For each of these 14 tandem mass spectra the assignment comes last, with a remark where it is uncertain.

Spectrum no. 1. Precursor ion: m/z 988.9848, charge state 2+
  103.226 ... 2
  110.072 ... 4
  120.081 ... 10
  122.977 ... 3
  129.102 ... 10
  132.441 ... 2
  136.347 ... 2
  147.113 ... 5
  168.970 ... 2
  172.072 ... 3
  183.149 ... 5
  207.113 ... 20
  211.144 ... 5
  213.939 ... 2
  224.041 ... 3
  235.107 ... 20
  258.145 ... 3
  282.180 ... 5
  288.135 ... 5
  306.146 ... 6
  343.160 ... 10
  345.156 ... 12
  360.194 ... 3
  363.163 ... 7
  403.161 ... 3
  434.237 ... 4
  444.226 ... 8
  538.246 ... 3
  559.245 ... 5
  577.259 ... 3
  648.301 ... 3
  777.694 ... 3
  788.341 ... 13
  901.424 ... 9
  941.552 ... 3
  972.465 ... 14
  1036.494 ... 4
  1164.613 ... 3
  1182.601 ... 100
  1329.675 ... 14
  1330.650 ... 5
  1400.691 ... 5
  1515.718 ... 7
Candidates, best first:
- SFAGVDAFPIALN[Ammonia-loss]TNDVDK (0.35)
- SFAGVDAFPIALNTN[Ammonia-loss]DVDK (0.35)
Peak annotations (top candidate): 120.081 imm. F | 129.102 y1-H2O | 147.113 y1 | 183.149 internal PI-CO | 207.113 a2 | 211.144 internal PI | 235.107 b2 | 282.180 internal PIA | 288.135 b3-H2O | 306.146 b3 | 343.160 internal AGVD | 345.156 b4-H2O | 363.163 b4 | 444.226 b5-H2O | 559.245 b6-H2O | 577.259 b6 | 648.301 b7 | 788.341 y7 | 901.424 y8 | 972.465 y9 | 1164.613 y11-H2O | 1182.601 y11 | 1329.675 y12 | 1400.691 y13 | 1515.718 y14

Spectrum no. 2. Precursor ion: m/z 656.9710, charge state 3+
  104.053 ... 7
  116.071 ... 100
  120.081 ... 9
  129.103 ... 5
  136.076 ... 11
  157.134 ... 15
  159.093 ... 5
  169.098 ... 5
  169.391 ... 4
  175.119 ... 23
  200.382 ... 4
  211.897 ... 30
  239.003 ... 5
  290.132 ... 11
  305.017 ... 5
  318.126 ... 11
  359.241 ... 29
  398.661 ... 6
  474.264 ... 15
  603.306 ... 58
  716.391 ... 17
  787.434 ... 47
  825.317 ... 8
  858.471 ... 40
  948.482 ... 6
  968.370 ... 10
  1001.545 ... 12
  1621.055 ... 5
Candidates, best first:
- MWTYENE[Methyl]E[Methyl]AAIEDALR (0.55)
- MWTYE[Methyl]NEE[Methyl]AAIEDALR (0.20)
- MWTYE[Methyl]NE[Methyl]EAAIEDALR (0.10)
Peak annotations (top candidate): 104.053 imm. M | 136.076 imm. Y | 159.093 imm. W | 175.119 y1 | 290.132 a2 | 318.126 b2 | 359.241 y3 | 474.264 y4 | 603.306 y5 | 716.391 y6 | 787.434 y7 | 825.317 b6 | 858.471 y8 | 968.370 b7 | 1001.545 y9

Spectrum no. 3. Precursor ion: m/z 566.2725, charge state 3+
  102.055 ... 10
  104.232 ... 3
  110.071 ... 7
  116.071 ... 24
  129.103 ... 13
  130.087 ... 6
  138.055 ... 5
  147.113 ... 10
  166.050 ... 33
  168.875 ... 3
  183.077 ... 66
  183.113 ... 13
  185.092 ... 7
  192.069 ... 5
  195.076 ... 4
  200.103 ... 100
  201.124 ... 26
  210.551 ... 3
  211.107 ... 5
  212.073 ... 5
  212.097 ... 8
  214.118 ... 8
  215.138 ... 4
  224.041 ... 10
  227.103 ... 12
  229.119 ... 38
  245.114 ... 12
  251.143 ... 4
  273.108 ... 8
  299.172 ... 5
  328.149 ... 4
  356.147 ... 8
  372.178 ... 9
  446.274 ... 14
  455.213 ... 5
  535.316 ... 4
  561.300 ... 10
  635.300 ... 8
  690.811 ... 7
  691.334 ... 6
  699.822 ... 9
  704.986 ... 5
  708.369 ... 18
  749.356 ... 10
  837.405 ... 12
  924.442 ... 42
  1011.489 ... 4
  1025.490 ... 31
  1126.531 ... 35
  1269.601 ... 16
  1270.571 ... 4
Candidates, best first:
- AQVEE[Methyl]TTSEFDRE[Methyl]K (0.50)
- AQVEE[Methyl]TTSEFDR[Methyl]EK (0.35)
Peak annotations (top candidate): 102.055 imm. E | 129.103 y1-H2O | 130.087 y1-NH3 | 147.113 y1 | 183.077 b2-NH3 | 200.103 b2 | 201.124 internal VE-CO | 211.107 internal VE-H2O | 227.103 internal E[Methyl]T-H2O | 229.119 internal VE | 245.114 internal E[Methyl]T | 273.108 internal EE[Methyl] | 299.172 b3 | 372.178 internal VEE[Methyl] | 446.274 y3 | 561.300 y4 | 635.300 y10++ | 690.811 y11-H2O++ | 691.334 y5-NH3 | 699.822 y11++ | 708.369 y5 | 749.356 y12++ | 837.405 y6 | 924.442 y7 | 1025.490 y8 | 1126.531 y9 | 1269.601 y10

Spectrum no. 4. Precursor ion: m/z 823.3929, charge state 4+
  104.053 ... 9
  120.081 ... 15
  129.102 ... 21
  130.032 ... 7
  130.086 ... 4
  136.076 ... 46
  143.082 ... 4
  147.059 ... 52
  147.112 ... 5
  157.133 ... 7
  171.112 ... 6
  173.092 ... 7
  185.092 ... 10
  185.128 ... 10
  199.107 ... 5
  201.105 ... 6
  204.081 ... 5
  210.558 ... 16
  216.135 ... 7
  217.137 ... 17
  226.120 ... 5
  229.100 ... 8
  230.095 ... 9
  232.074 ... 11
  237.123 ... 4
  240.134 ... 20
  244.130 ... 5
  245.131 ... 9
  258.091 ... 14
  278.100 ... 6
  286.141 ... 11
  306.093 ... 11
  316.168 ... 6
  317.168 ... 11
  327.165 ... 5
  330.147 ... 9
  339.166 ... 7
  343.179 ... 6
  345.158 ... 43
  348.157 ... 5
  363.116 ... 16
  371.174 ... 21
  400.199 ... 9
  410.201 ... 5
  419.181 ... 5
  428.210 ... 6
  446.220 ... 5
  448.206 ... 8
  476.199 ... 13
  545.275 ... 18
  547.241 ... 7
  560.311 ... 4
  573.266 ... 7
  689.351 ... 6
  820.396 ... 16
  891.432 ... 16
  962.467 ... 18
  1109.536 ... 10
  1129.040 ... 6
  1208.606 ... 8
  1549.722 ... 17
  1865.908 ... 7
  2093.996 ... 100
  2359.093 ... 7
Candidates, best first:
- IGC[+71.0371]MIAATTTYPMTSKPEDVFAAMENE[+14.0157]RK (0.20)
- IGC[+71.0371]MIAATTTYPMTSKPEDVFAAMENER[+14.0157]K (0.15)
Peak annotations (top candidate): 104.053 imm. M | 120.081 imm. F | 129.102 y1-H2O | 130.086 y1-NH3 | 136.076 imm. Y | 143.082 internal AA | 147.112 y1 | 157.133 internal IA-CO | 171.112 b2 | 173.092 internal AT | 185.128 internal IA | 201.105 internal PM-CO | 204.081 internal GC[+71.0371]-CO | 216.135 internal SK | 217.137 internal MI-CO | 226.120 internal AAT-H2O | 229.100 internal PM | 232.074 internal GC[+71.0371] | 244.130 internal AAT | 245.131 internal MI | 278.100 internal C[+71.0371]M-CO | 306.093 internal C[+71.0371]M | 316.168 internal MIA | 330.147 internal PMT | 345.158 b3 | 363.116 internal GC[+71.0371]M | 446.220 y7++ | 448.206 a4 | 476.199 b4 | 545.275 internal PMTSK | 560.311 y4 | 689.351 y5 | 820.396 y6 | 891.432 y7 | 962.467 y8 | 1109.536 y9 | 1129.040 y19++ | 1208.606 y10 | 1549.722 y13 | 1865.908 y16 | 2093.996 y18

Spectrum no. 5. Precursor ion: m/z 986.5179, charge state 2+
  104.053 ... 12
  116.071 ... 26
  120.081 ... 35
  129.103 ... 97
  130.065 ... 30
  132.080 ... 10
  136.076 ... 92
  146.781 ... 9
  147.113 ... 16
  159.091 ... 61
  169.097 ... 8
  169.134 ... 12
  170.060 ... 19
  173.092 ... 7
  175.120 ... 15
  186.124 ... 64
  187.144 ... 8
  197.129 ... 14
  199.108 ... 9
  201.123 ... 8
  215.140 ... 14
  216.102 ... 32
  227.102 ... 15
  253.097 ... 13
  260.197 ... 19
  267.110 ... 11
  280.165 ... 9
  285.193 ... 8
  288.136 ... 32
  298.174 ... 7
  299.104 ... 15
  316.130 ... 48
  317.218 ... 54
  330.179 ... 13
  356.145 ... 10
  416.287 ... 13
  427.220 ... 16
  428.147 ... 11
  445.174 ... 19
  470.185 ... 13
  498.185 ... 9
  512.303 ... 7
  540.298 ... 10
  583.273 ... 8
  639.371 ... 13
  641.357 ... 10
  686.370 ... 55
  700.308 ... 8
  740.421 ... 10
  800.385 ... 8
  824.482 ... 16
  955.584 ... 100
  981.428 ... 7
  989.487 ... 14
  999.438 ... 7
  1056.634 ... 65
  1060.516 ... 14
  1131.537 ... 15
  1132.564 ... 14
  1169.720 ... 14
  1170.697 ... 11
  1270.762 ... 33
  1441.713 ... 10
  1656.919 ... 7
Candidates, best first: unidentified

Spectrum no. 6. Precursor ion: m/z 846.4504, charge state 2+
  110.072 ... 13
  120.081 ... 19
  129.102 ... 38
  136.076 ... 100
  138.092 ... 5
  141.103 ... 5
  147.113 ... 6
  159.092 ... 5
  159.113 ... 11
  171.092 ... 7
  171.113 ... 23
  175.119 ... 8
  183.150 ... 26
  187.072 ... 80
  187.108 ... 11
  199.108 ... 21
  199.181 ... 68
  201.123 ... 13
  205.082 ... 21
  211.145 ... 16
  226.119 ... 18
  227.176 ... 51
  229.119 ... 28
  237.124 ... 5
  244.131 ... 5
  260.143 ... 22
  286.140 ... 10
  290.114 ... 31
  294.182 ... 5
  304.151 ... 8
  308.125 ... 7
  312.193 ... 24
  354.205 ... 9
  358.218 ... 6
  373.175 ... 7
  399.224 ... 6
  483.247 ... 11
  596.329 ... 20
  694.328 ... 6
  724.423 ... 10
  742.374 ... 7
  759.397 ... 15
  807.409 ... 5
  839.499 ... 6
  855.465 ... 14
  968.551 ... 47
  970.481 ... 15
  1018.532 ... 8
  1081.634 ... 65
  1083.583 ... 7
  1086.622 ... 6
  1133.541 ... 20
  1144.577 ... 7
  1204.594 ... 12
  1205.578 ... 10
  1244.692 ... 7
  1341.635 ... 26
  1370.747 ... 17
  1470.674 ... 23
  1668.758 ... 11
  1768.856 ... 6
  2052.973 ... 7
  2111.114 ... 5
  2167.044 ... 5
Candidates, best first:
- IIMKPLE[Methyl]ELYGSVEG (0.75)
- IIMKPLEE[Methyl]LYGSVEG (0.05)
Peak annotations (top candidate): 136.076 imm. Y | 159.113 internal SV-CO | 183.150 internal PL-CO | 187.072 y2-H2O | 187.108 internal SV | 199.181 a2 | 201.123 internal VE-CO | 205.082 y2 | 211.145 internal PL | 226.119 internal GSV-H2O | 227.176 b2 | 229.119 internal VE | 244.131 internal GSV | 260.143 internal MK | 286.140 y3-H2O | 290.114 internal YGS-H2O | 304.151 y3 | 308.125 internal YGS | 354.205 internal PLE[Methyl] | 358.218 b3 | 373.175 y4-H2O | 483.247 internal PLE[Methyl]E | 596.329 internal PLE[Methyl]EL | 759.397 internal PLE[Methyl]ELY | 839.499 b7 | 968.551 b8 | 1081.634 b9 | 1244.692 b10 | 1370.747 b12-H2O

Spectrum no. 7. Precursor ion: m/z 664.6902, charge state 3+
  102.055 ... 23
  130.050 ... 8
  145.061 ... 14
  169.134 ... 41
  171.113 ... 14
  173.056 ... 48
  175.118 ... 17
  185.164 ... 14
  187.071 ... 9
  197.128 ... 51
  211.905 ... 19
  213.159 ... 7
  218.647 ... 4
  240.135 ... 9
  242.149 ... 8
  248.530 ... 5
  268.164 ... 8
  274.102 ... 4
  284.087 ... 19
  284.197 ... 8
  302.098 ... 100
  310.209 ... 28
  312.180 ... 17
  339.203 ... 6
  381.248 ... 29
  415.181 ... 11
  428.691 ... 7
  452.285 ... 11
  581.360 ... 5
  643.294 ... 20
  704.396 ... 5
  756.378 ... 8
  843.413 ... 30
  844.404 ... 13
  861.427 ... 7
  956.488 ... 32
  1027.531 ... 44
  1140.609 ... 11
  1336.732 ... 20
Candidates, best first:
- DGEIVAAPVLALSLSFD[Dehydrated]HR (0.50)
- DGEIVAAPVLALSLS[Dehydrated]FDHR (0.35)
Peak annotations (top candidate): 102.055 imm. E | 145.061 a2 | 169.134 internal PV-CO | 171.113 internal VA | 173.056 b2 | 175.118 y1 | 185.164 internal IV-CO | 187.071 internal GE | 197.128 internal PV | 213.159 internal IV | 240.135 internal AAP | 242.149 internal VAA | 268.164 internal APV | 274.102 a3 | 284.087 b3-H2O | 284.197 internal IVA | 302.098 b3 | 310.209 internal PVL | 312.180 y2 | 339.203 internal VAAP | 381.248 internal APVL | 415.181 b4 | 643.294 y5 | 704.396 y13++ | 756.378 y6 | 843.413 y7 | 956.488 y8 | 1027.531 y9 | 1140.609 y10 | 1336.732 y12

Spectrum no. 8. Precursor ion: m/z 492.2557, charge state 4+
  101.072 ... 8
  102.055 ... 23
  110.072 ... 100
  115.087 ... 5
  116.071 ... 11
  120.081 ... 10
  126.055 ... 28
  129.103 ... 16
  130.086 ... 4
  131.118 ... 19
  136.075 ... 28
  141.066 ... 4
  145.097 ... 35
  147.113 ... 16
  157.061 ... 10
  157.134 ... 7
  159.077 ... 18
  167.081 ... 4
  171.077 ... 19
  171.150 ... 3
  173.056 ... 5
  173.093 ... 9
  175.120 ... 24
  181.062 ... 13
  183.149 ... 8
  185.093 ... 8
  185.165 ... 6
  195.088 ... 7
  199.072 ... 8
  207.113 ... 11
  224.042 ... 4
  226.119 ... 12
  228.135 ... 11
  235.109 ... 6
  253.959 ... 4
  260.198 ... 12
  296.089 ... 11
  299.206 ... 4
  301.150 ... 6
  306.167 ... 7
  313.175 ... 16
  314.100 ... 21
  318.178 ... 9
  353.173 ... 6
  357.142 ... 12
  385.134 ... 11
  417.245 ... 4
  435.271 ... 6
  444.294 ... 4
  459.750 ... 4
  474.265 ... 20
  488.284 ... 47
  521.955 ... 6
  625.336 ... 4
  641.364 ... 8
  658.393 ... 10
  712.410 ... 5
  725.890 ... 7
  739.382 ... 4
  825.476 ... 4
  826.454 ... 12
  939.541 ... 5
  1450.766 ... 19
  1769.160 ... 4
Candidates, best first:
- ESDAILREEIANHGLE[Methyl]R (0.40)
Peak annotations: 102.055 a1 | 110.072 imm. H | 175.120 y1 | 199.072 b2-H2O | 301.150 y2-NH3 | 313.175 y5++ | 314.100 b3-H2O | 318.178 y2 | 385.134 b4-H2O | 488.284 y4 | 521.955 y13+++ | 625.336 y5 | 725.890 y12++ | 739.382 y6 | 1450.766 y12

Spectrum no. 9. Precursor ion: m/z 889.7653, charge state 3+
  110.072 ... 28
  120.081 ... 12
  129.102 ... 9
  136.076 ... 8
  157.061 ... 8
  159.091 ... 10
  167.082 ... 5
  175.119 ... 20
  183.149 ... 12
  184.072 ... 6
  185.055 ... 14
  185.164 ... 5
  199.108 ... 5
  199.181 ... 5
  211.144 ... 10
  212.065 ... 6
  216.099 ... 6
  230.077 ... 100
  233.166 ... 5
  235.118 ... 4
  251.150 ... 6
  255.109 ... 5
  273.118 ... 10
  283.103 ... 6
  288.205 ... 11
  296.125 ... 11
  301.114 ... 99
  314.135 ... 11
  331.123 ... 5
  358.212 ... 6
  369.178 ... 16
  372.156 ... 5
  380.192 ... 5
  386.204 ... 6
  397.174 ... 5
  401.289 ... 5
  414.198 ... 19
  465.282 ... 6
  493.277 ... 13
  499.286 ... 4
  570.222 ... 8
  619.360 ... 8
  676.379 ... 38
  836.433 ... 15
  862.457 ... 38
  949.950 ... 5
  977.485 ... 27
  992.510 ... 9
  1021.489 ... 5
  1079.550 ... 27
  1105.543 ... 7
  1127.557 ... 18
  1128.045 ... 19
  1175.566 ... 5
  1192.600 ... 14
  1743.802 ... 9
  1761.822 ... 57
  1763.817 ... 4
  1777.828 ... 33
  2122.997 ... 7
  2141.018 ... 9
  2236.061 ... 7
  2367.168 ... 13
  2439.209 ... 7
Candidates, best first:
- NN[Deamidated]AILELHPGAGGTESQDWGSMLLR (0.75)
- N[Deamidated]NAILELHPGAGGTESQDWGSMLLR (0.20)
Peak annotations (top candidate): 110.072 imm. H | 159.091 imm. W | 175.119 y1 | 212.065 b2-H2O | 216.099 internal SQ | 230.077 b2 | 235.118 internal HP | 251.150 internal LH | 273.118 a3 | 283.103 b3-H2O | 288.205 y2 | 301.114 b3 | 331.123 internal SQD | 380.192 internal ELH | 386.204 a4 | 397.174 b4-NH3 | 401.289 y3 | 414.198 b4 | 493.277 internal LELH | 619.360 y5 | 676.379 y6 | 862.457 y7 | 949.950 y18++ | 977.485 y8 | 1105.543 y9 | 1127.557 y21++ | 1175.566 y10-NH3 | 1743.802 y17-H2O | 1761.822 y17 | 2122.997 y20-H2O | 2141.018 y20 | 2236.061 y21-H2O | 2367.168 y22

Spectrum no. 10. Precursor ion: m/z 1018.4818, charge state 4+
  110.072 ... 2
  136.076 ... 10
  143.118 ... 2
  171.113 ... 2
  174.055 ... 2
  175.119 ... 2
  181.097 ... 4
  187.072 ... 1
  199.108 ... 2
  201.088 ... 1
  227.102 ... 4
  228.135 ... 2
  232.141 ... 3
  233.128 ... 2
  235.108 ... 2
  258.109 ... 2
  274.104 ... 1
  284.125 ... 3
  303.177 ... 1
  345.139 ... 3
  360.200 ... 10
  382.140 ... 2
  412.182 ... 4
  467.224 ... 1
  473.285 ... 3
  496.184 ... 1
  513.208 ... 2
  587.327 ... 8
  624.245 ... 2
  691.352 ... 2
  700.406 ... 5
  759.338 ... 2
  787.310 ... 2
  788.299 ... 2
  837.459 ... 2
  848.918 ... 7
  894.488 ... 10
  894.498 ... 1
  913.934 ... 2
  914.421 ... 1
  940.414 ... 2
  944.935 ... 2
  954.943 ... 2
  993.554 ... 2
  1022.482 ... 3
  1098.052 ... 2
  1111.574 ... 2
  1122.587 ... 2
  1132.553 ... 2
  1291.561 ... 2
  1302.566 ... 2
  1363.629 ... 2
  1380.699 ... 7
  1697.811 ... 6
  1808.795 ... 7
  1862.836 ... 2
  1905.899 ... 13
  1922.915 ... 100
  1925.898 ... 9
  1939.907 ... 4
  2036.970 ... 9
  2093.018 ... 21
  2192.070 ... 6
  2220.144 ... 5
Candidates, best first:
- YW[Dioxidation]NQYPHQTLTASGEAVGLPEGQMGNSEVGHLNIGAGR (0.85)
Chemical formula: C175H264N52O59S
Backbone bonds with an ion: 22 of 37
Residues the ladder does not order: Y1-W2, P6-L10, T11-E15, G18-L19, P20-E21, G22-M24, G25-S27
Peak annotations: 110.072 imm. H | 136.076 imm. Y | 143.118 internal AV-CO | 171.113 internal AV | 175.119 y1 | 187.072 internal GE | 199.108 internal PE-CO | 201.088 internal EA | 227.102 internal PE | 228.135 internal LN | 232.141 y2 | 258.109 internal GEA | 274.104 internal SGE | 284.125 internal PEG | 303.177 y3 | 345.139 internal ASGE | 360.200 y4 | 382.140 b2 | 412.182 internal PEGQ | 473.285 y5 | 496.184 b3 | 587.327 y6 | 624.245 b4 | 700.406 y7 | 759.338 b12-H2O++ | 787.310 b5 | 837.459 y8 | 848.918 y17++ | 894.488 y9 | 940.414 b16++ | 993.554 y10 | 1122.587 y11 | 1363.629 b10 | 1380.699 y14 | 1808.795 b15 | 1905.899 y19-NH3 | 1922.915 y19 | 1939.907 b37-H2O++ | 2093.018 y21 | 2192.070 y22

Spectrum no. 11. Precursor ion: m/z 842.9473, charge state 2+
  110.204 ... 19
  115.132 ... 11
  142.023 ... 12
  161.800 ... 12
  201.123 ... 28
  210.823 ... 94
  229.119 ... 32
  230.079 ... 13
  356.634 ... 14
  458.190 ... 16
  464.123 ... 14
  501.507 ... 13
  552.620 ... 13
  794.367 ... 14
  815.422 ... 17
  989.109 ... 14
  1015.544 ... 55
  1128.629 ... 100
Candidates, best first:
- VEDNVLTVAR[Methyl]PSDQK (0.20)
- VEDNVLTVARPSD[Methyl]QK (0.15)
Peak annotations (top candidate): 201.123 a2 | 229.119 b2 | 458.190 b4 | 815.422 y7 | 1015.544 y9 | 1128.629 y10

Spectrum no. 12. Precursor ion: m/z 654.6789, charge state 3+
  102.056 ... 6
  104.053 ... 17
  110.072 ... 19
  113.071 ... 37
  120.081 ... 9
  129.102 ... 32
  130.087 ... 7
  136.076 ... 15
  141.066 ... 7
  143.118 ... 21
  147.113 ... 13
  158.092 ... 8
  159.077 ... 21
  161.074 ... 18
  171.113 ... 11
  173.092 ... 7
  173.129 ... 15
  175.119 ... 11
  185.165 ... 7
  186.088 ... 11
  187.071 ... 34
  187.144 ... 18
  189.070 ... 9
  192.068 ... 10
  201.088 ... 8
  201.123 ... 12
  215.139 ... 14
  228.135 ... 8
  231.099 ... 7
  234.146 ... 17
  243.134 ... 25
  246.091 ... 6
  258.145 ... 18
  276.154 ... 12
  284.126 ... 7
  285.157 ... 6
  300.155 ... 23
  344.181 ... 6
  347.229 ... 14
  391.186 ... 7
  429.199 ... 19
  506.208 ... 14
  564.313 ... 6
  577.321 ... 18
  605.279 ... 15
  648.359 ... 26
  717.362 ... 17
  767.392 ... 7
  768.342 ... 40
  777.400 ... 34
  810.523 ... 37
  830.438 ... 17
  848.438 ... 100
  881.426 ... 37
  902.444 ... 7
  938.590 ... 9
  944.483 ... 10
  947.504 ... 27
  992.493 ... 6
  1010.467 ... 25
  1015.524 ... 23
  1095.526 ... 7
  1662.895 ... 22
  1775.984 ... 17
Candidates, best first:
- MNKTELINAVAEASE[Methyl]LSK (0.90)
Chemical formula: C83H144N22O30S
Backbone bonds with an ion: 12 of 17
Residues the ladder does not order: M1-N2, K3-L6, S14-E15
Peak annotations: 102.056 imm. E | 104.053 imm. M | 129.102 y1-H2O | 130.087 y1-NH3 | 147.113 y1 | 234.146 y2 | 246.091 b2 | 285.157 internal NAV | 300.155 internal VAE | 344.181 internal TEL | 347.229 y3 | 577.321 y5 | 648.359 y6 | 717.362 b6 | 777.400 y7 | 830.438 b7 | 848.438 y8 | 944.483 b8 | 947.504 y9 | 1015.524 b9

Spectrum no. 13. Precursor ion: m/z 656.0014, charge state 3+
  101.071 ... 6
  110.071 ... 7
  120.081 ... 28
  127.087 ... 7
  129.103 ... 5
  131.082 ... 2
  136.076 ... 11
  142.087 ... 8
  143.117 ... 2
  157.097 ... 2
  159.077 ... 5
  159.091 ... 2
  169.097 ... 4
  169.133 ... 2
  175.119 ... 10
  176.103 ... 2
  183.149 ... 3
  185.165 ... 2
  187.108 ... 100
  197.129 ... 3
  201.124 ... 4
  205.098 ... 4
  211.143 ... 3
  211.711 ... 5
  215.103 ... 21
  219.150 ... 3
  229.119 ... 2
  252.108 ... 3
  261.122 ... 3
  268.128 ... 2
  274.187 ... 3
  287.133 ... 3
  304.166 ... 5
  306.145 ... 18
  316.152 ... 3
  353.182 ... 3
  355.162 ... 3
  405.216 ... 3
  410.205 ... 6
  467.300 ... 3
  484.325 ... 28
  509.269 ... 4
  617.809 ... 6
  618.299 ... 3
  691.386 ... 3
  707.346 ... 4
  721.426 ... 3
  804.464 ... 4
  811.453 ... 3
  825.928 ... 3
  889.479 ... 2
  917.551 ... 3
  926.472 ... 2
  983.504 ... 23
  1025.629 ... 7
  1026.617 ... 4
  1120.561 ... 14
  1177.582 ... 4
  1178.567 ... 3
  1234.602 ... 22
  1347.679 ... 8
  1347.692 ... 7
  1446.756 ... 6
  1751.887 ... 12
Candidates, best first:
- DVTGFVLGGHGDD[Dehydrated]MVPLVR (0.75)
- DVTGFVLGGHGD[Dehydrated]DMVPLVR (0.10)
Peak annotations (top candidate): 110.071 imm. H | 120.081 imm. F | 131.082 internal TG-CO | 159.077 internal TG | 169.133 internal VP-CO | 175.119 y1 | 183.149 internal PL-CO | 187.108 a2 | 197.129 internal VP | 201.124 internal VT | 205.098 internal GF | 211.143 internal PL | 215.103 b2 | 252.108 internal GGH | 274.187 y2 | 304.166 internal GFV | 306.145 internal TGF | 316.152 b3 | 355.162 b4-H2O | 405.216 internal VTGF | 467.300 y4-NH3 | 484.325 y4 | 617.809 y12++ | 811.453 y7 | 825.928 y16++ | 926.472 y8 | 983.504 b10 | 1120.561 y10 | 1177.582 y11 | 1234.602 y12 | 1347.679 y13 | 1446.756 y14 | 1751.887 y17

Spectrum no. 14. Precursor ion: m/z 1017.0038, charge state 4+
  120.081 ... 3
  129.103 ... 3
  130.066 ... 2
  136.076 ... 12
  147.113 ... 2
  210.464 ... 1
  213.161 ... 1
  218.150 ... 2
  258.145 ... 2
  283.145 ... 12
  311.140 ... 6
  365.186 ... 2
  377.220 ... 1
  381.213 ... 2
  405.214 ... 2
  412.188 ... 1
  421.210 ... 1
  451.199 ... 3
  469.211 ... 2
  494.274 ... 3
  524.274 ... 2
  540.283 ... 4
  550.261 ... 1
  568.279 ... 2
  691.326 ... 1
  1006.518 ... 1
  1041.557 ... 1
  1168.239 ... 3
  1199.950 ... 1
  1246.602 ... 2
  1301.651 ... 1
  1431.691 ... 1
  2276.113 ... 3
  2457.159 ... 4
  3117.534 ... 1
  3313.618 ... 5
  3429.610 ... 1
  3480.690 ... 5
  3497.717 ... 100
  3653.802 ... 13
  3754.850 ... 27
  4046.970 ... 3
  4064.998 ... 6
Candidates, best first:
- YFTGVPSPVKRPEDTDMVIFRENTEDIYAGIE[Methyl]YAK (0.40)
Peak annotations: 120.081 imm. F | 129.103 y1-H2O | 136.076 imm. Y | 147.113 y1 | 213.161 internal VI | 218.150 y2 | 258.145 internal TGV | 283.145 a2 | 311.140 b2 | 381.213 y3 | 405.214 internal FTGV | 412.188 b3 | 451.199 b4-H2O | 469.211 b4 | 524.274 y4 | 540.283 a5 | 550.261 b5-H2O | 568.279 b5 | 1041.557 y9 | 1246.602 y21++ | 2276.113 y19 | 3117.534 y26 | 3313.618 y28 | 3480.690 y30-NH3 | 3497.717 y30 | 3653.802 y32 | 3754.850 y33 | 4064.998 precursor

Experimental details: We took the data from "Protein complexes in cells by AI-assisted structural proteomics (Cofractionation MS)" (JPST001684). The sample analysed here came from Bacillus subtilis subsp. subtilis str. 168. Proteins were subjected to digestion with trypsin. Mass spectrometer used: Q Exactive.